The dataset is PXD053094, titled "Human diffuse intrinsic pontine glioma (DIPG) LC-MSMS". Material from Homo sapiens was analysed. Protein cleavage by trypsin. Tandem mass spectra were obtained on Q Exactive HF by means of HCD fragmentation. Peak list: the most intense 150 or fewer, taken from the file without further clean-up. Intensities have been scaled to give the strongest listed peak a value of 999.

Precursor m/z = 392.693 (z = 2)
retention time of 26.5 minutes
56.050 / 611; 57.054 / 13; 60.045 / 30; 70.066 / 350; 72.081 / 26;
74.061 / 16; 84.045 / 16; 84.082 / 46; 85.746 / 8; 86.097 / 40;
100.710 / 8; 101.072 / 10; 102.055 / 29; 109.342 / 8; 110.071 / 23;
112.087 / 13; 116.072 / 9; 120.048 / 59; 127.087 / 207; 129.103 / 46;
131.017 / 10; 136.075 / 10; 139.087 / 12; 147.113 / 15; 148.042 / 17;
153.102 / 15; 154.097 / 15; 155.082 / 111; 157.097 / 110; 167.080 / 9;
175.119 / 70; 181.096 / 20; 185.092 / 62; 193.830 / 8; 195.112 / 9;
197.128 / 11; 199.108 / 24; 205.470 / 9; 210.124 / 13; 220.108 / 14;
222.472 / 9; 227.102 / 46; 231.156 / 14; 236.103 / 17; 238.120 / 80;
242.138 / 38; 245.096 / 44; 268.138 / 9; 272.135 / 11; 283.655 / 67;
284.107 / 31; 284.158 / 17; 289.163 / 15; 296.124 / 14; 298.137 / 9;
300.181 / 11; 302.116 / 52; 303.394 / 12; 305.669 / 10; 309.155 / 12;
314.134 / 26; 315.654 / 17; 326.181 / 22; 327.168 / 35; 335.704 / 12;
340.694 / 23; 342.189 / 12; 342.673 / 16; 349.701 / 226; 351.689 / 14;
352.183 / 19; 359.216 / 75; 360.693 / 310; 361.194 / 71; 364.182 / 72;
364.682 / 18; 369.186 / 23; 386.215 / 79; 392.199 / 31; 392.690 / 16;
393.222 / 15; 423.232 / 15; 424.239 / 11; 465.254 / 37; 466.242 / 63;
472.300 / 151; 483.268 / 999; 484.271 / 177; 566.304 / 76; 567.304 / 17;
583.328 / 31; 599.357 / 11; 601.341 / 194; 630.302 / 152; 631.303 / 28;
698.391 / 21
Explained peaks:
y1: 175.119
y2: 289.163
y3: 386.215
y4: 483.268
y4++: 242.138
y5: 630.302
y5++: 315.654
y6++: 364.182
b2: 155.082
b3: 302.116
y2-NH3: 272.135
y3-NH3: 369.186
y4-H2O: 465.254
y4-NH3: 466.242
y5-CH4SO: 566.304
y5-CH4SO++: 283.655
b3-CH4SO: 238.120
b3-H2O: 284.107
a2: 127.087
parent-CH4SO++: 360.693
parent++: 392.690
internal PP: 195.112
internal PM[Oxidation]: 245.096
internal PPN: 309.155
P immonium: 70.066
R-NH3 immonium: 112.087
y5-CH4SO++ iso1: 284.158
parent-CH4SO++ iso1: 361.194
y6++ iso1: 364.682
y4 iso1: 484.271
y5-CH4SO iso1: 567.304
y5 iso1: 631.303
ID: GPM[Oxidation]PPNR
How sure: 99%
Competing matches: -
Elemental formula: C32H53N11O10S
Calculated monoisotopic mass: 783.3698 Da
Bond coverage: 6 of 6
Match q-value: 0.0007
From protein: Serrate RNA effector molecule homolog (SRRT, Q9BXP5)
Species: Homo sapiens
Neutral mass: 783.371 Da
Residues whose order the peaks leave open: none